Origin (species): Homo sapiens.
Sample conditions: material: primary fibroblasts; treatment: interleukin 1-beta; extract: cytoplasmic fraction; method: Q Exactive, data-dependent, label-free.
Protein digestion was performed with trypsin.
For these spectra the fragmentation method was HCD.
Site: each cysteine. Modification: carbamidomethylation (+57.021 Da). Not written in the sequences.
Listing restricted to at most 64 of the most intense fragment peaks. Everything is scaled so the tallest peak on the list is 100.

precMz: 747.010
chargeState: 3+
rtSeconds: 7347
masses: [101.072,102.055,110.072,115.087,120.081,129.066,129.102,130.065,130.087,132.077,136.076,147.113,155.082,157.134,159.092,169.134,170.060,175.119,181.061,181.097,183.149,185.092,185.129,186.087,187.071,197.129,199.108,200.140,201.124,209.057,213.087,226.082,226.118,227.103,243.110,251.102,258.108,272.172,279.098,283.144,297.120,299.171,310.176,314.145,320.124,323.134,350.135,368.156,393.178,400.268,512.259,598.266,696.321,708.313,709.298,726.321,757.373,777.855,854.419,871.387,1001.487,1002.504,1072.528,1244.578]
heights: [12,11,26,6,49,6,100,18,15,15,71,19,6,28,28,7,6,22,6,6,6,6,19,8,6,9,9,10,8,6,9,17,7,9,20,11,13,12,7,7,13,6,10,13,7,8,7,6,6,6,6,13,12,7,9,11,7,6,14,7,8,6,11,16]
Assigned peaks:
y1-H2O	129.102
imm Y	136.076
imm F	120.081
a2	157.134
y1	147.113
b2	185.129
y10	1244.578
y1-NH3	130.087
y6	854.419
y4	598.266
internal AAD	258.108
imm Q	101.072
y11++	696.321
y5	726.321
y8	1072.528
y2	310.176
y5-NH3	709.298
y7	1001.487
internal ADY	350.135
internal FGD	320.124
b3	299.171
y12++	777.855
Matches:
  LANQ(deam)AADYFGDAFKQCQYK (prob. 75%)
  LAN(deam)QAADYFGDAFKQCQYK (prob. 15%)
  LANQAADYFGDAFKQCQYK selected as M+1 (prob. 10%)
From protein: Programmed cell death 6-interacting protein (PDCD6IP, Q8WUM4); Taxon: Homo sapiens; Observed mass: 2238.008 Da